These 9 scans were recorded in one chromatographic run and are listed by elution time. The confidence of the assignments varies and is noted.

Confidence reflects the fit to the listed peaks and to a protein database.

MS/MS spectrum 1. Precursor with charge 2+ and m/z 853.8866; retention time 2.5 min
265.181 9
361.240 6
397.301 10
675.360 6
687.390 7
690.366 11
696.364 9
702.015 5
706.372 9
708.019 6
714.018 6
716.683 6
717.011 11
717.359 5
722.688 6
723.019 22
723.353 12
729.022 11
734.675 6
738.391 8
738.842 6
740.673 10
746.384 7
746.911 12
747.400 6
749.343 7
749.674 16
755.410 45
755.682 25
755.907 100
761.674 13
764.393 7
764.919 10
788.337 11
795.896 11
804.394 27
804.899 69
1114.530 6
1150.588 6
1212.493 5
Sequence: K(+4.03)VELS(+79.97)ES(+79.97)EEDK(+4.03)GGK(+4.03)
Conf.: 0.75
Interpreted peaks: 804.899 -> parent-H3PO4++ | 397.301 -> y4 | 265.181 -> y3 | 738.842 -> y13-H3PO4++ | 361.240 -> b3 | 1212.493 -> b10-H3PO4

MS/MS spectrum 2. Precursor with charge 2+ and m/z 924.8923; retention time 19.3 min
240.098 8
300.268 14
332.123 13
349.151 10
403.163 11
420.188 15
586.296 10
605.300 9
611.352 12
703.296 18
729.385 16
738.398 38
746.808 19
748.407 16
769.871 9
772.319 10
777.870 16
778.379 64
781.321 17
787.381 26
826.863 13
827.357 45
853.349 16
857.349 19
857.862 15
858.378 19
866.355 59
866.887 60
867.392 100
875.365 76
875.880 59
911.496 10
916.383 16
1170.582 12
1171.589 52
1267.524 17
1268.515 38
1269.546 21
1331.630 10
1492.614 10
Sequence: QGYAC(+57.02)PYYHNS(+79.97)K(+4.03)DR(+6.02)
Conf.: 0.55
Interpreted peaks: 1171.589 -> y9-H3PO4 | 1269.546 -> y9 | 748.407 -> y6-H3PO4 | 916.383 -> parent-NH3++ | 420.188 -> b4 | 332.123 -> b3-NH3 | 611.352 -> y5-H3PO4 | 403.163 -> b4-NH3 | 349.151 -> b3 | 1331.630 -> y10-H3PO4 | 586.296 -> y9-H3PO4++

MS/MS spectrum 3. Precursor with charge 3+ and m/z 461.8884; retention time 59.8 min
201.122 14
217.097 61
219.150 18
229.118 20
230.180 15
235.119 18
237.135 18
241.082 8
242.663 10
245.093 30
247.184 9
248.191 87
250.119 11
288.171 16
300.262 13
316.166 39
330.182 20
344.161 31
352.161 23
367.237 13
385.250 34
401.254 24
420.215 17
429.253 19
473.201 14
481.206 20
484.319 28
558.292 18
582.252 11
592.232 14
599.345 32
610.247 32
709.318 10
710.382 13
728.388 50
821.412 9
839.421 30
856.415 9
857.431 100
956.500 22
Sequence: IS(+79.97)FVEEDVHPK(+4.03)
Conf.: 0.99
Mods: phosphorylation on S2 and a SILAC label on K11 | Backbone bonds with an ion: 7 of 10 | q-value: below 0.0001 | Source protein: Protein ELYS (AHCTF1, Q8WYP5) | Order not fixed by the main ion series: I1-F3, P10-K11
Interpreted peaks: 857.431 -> y7 | 248.191 -> y2 | 728.388 -> y6 | 385.250 -> y3 | 599.345 -> y5 | 839.421 -> y7-H2O | 484.319 -> y4 | 352.161 -> internal-DVH | 956.500 -> y8 | 330.182 -> b3-H3PO4 | 481.206 -> internal-EDVH | 229.118 -> internal-VE | 429.253 -> b4-H3PO4 | 235.119 -> internal-HP | 558.292 -> b5-H3PO4 | 237.135 -> internal-VH | 420.215 -> y7-H2O++ | 230.180 -> y2-H2O | 201.122 -> internal-VE-CO | 367.237 -> y3-H2O | 710.382 -> y6-H2O | 242.663 -> y4++

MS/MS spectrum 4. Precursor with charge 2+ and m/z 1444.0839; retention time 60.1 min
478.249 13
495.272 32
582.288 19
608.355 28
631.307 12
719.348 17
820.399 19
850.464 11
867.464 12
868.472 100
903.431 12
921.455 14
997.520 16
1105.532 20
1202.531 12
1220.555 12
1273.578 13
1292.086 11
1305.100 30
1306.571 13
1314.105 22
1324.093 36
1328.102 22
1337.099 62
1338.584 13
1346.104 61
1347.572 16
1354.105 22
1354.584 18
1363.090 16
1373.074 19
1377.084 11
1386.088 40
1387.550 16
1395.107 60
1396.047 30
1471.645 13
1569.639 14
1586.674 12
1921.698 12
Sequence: LPQQDHTTTT(+79.97)DS(+79.97)EM(+15.99)EEPYLQESK(+4.03)
Conf.: 0.40
Could also be: LPQQDHTTT(+79.97)TDS(+79.97)EM(+15.99)EEPYLQESK(+4.03) (prob. 0.30); LPQQDHTT(+79.97)TTDS(+79.97)EM(+15.99)EEPYLQESK(+4.03) (prob. 0.25)
The doubt is over which residue is modified.
Source protein: Polyhomeotic-like protein 2 (PHC2, Q8IXK0)
Interpreted peaks (best match): 868.472 -> y7 | 1395.107 -> parent-H3PO4++ | 495.272 -> y4 | 608.355 -> y5 | 1105.532 -> b10-H3PO4 | 582.288 -> b5 | 820.399 -> b7 | 719.348 -> b6 | 997.520 -> y8 | 1387.550 -> y22++ | 921.455 -> b8 | 1569.639 -> y12 | 1471.645 -> y12-H3PO4 | 1273.578 -> y10 | 478.249 -> y4-NH3 | 1220.555 -> b11-H3PO4 | 1921.698 -> b16-H3PO4 | 1586.674 -> y13-H3PO4 | 631.307 -> internal-PYLQE | 903.431 -> b8-H2O | 850.464 -> y7-H2O

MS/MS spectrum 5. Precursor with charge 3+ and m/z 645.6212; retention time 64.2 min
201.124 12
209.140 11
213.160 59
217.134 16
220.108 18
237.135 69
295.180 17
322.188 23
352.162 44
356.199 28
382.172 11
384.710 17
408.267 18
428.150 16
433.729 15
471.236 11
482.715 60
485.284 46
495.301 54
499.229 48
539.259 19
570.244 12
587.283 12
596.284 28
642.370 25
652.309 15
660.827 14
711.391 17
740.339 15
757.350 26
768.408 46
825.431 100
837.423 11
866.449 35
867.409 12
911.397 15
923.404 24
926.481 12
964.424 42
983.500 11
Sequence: VHDFPSGNGTGGS(+79.97)FSLNR(+6.02)
Conf.: 0.99
Mods: phosphorylation on S13 and a heavy SILAC label on R18 | Backbone bonds with an ion: 11 of 17 | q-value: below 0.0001 | Source protein: E3 ubiquitin-protein ligase TRIP12 (TRIP12, Q14669) | Order not fixed by the main ion series: V1-H2, S6-G7, N8-G9, G11-S13, N17-R18
Interpreted peaks: 825.431 -> y8-H3PO4 | 237.135 -> b2 | 495.301 -> y4 | 499.229 -> b4 | 768.408 -> y7-H3PO4 | 352.162 -> b3 | 596.284 -> b5 | 356.199 -> y6-H3PO4++ | 642.370 -> y5 | 923.404 -> y8 | 408.267 -> y3 | 384.710 -> y7-H3PO4++ | 711.391 -> y6-H3PO4 | 295.180 -> y2 | 911.397 -> b9 | 740.339 -> b7 | 201.124 -> internal-SL | 926.481 -> y9-H3PO4 | 471.236 -> a4 | 209.140 -> a2 | 983.500 -> y10-H3PO4

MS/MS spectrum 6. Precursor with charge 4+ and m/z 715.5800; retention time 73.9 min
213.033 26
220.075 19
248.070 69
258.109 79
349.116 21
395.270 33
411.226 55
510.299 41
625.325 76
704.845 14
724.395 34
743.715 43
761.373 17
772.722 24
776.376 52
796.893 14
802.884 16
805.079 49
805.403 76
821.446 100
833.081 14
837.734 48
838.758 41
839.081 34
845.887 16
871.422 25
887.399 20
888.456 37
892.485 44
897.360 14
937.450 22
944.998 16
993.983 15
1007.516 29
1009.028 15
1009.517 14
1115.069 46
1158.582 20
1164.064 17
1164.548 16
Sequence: SC(+57.02)TPSPDQISHR(+6.02)AS(+79.97)LEDAPVDDLTR(+6.02)
Conf.: 0.70
Could also be: SC(+57.02)TPSPDQIS(+79.97)HR(+6.02)ASLEDAPVDDLTR(+6.02) (prob. 0.25)
The doubt is over which residue is modified.
Source protein: Zinc finger CCCH-type antiviral protein 1 (ZC3HAV1, Q7Z2W4)
Interpreted peaks (best match): 821.446 -> y7 | 625.325 -> y5 | 248.070 -> b2 | 411.226 -> y7++ | 776.376 -> y20+++ | 837.734 -> y22+++ | 1115.069 -> y20-H3PO4++ | 892.485 -> y8 | 510.299 -> y4 | 888.456 -> y16-H3PO4++ | 724.395 -> y6 | 395.270 -> y3 | 1007.516 -> y9 | 871.422 -> y23+++ | 937.450 -> y16++ | 349.116 -> b3 | 1158.582 -> y21-H3PO4++ | 220.075 -> a2 | 1164.064 -> y20++ | 944.998 -> y17-H3PO4++ | 1009.028 -> y18-H3PO4++ | 993.983 -> y17++

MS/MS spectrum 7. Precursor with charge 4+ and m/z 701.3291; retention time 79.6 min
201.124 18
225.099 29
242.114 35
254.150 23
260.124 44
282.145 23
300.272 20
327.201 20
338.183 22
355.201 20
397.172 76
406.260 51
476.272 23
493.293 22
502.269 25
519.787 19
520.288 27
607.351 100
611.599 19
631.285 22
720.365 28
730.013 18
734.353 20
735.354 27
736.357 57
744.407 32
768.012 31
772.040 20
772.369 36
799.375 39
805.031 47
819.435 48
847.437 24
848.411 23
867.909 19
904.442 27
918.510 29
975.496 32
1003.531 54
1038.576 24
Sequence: TGTLQDLIQHGS(+79.97)PINNEC(+57.02)HPSLER(+6.02)
Conf.: 0.90
Mods: phosphorylation on S12, carbamidomethylation on C18 and a heavy SILAC label on R24 | Backbone bonds with an ion: 8 of 23 | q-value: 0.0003 | Source protein: Protein TASOR 2 (TASOR2, Q5VWN6) | Order not fixed by the main ion series: T1-T3, L4-Q5, D6-Q9, H10-S12, P13-I14, N15-E17, P20-R24
Interpreted peaks: 607.351 -> y5 | 736.357 -> y12++ | 260.124 -> b3 | 799.375 -> y14-H3PO4++ | 242.114 -> b3-H2O | 744.407 -> y6 | 768.012 -> y19+++ | 904.442 -> y7 | 848.411 -> y21+++ | 631.285 -> y10++ | 355.201 -> b4-H2O | 867.909 -> y15-H3PO4++ | 611.599 -> y15+++

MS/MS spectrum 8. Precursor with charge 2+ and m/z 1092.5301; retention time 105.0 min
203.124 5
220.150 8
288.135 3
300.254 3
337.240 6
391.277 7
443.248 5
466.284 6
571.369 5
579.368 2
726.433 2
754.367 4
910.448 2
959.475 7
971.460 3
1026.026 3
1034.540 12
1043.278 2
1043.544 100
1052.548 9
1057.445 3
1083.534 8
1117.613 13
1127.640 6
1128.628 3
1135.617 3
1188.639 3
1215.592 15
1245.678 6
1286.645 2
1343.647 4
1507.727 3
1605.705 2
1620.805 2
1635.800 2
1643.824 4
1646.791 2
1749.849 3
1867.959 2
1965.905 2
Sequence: GR(+6.02)PGS(+79.97)GTSGVDSLSNFIESVK(+4.03)
Conf.: 0.60
Could also be: GR(+6.02)PGSGTS(+79.97)GVDSLSNFIESVK(+4.03) (prob. 0.20); GR(+6.02)PGSGT(+79.97)SGVDSLSNFIESVK(+4.03) (prob. 0.10)
The doubt is over which residue is modified.
Source protein: RNA-binding protein 12B (RBM12B, Q8IXT5)
Interpreted peaks (best match): 1043.544 -> parent-H3PO4++ | 1083.534 -> parent-H2O++ | 220.150 -> b2 | 959.475 -> b11-H3PO4 | 337.240 -> y3 | 1127.640 -> y10 | 466.284 -> y4 | 203.124 -> b2-NH3 | 443.248 -> b5-H3PO4 | 1643.824 -> y16 | 754.367 -> b16-H3PO4++ | 1749.849 -> b18-H3PO4 | 1057.445 -> b11 | 1507.727 -> b16-H3PO4 | 579.368 -> y5 | 1620.805 -> b17-H3PO4 | 1605.705 -> b16 | 726.433 -> y6

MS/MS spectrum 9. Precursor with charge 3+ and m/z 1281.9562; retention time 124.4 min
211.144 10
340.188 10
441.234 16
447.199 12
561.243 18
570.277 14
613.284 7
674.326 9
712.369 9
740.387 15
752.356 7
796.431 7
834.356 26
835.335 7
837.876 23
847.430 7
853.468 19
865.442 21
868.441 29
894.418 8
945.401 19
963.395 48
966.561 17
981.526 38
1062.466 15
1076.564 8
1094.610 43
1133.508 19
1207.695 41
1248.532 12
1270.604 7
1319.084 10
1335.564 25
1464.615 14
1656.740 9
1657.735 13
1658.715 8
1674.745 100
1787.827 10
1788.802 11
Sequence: IIPTLEEGLQLPS(+79.97)PTATSQLPLESDAVEC(+57.02)LNYQH
Conf.: 0.65
Could also be: IIPTLEEGLQLPSPTATS(+79.97)QLPLESDAVEC(+57.02)LNYQH (prob. 0.10); IIPTLEEGLQLPSPT(+79.97)ATSQLPLESDAVEC(+57.02)LNYQH (prob. 0.10); IIPTLEEGLQLPSPTAT(+79.97)SQLPLESDAVEC(+57.02)LNYQH (prob. 0.10)
The doubt is over which residue is modified.
Source protein: Heterogeneous nuclear ribonucleoprotein K (HNRNPK, P61978)
Interpreted peaks (best match): 1674.745 -> y14 | 963.395 -> y7 | 1094.610 -> b10 | 1207.695 -> b11 | 834.356 -> y6 | 1335.564 -> y11 | 837.876 -> y14++ | 1133.508 -> y9 | 853.468 -> b8 | 561.243 -> y4 | 966.561 -> b9 | 441.234 -> internal-PTLE | 1062.466 -> y8 | 570.277 -> internal-PTLEE | 1464.615 -> y12 | 1657.735 -> y14-H2O isotope | 447.199 -> y3 | 1248.532 -> y10 | 1319.084 -> y23++ | 340.188 -> internal-PLE | 1787.827 -> y15 | 211.144 -> internal-IP | 674.326 -> y5 | 1656.740 -> y14-H2O | 894.418 -> y15++ | 613.284 -> internal-PLESDA

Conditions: Taxonomy: Homo sapiens. SDS/TCEP lysis, SP3 digestion with Lys-C/trypsin, TiO2 then Fe-NTA phosphopeptide enrichment, high-pH C18 fractionation into 12 concatenated fractions; SILAC (light/medium/heavy) analysed on Q Exactive HF-X. Conditions of this sample: strain: Jurkat (CD22BBz CAR clone) co-incubated with NALM6; material: cells; time: 15 min co-incubation; extract: phosphopeptides (TiO2 and Fe-NTA enrichment); fraction: high pH fraction 5. Proteolysis: trypsin. These are HCD spectra acquired on Q Exactive HF-X.